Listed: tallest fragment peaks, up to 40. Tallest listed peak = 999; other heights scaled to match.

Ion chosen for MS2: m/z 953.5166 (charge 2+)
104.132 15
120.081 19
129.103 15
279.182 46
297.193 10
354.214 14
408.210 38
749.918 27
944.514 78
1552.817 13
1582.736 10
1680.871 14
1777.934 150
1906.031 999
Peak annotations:
408.210,y4
1552.817,y15
1680.871,y17 +AG
1777.934,y18 +P
297.193,b3 +KPA
354.214,b4 +G
749.918,b15++
129.103,y1-H2O
279.182,b3-H2O
944.514,precursor-H2O++
1906.031,precursor
Proposed peptide: KPAGPSVSELIVQAVSSSK plus a sodium ion in place of a proton (+21.982 Da), site not determined - low

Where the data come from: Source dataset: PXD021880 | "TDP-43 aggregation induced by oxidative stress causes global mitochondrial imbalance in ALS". Sample organism: Mus musculus. enzyme=trypsin. Data acquired on Q Exactive HF. The software merged each recognised isotope cluster into one peak at charge 1.